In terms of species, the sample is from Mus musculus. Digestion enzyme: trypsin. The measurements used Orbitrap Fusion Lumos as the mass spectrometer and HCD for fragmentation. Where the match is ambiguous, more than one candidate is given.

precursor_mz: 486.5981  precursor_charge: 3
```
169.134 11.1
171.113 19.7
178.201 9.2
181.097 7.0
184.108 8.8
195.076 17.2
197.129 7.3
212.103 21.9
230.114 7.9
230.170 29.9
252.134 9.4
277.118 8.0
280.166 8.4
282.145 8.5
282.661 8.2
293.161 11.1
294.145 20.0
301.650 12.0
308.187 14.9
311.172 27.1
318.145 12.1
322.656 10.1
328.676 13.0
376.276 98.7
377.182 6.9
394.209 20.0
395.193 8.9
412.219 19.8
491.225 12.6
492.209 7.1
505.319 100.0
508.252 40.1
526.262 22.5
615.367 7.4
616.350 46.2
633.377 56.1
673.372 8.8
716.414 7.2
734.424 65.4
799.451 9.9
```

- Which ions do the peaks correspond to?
  * 376.28 = y1
* 505.32 = y2
* 633.38 = y3
* 734.42 = y4
* 212.10 = b2
* 311.17 = b3
* 412.22 = b4
* 526.26 = b5
* 615.37 = y3-H2O
* 616.35 = y3-NH3
* 308.19 = y3-H2O++
* 716.41 = y4-H2O
* 195.08 = b2-NH3
* 293.16 = b3-H2O
* 294.15 = b3-NH3
* 394.21 = b4-H2O
* 395.19 = b4-NH3
* 508.25 = b5-H2O
* 184.11 = a2
* 169.13 = int PV-CO
* 197.13 = int PV
* 230.11 = int TQ
* 230.17 = whole tag

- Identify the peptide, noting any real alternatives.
  * NPVTNPTTQEK[+229.1629] (99%)

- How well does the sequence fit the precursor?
  We calculate m/z 486.5981, so the error is 0.0 ppm.

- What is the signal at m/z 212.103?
  You are looking at b2 at m/z 212.103, which corresponds to the first 2 residues (NP), charge 1+.

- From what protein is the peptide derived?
  Solute carrier organic anion transporter family member 1B2 (Slco1b2, Q9JJL3), residues 301 to 311.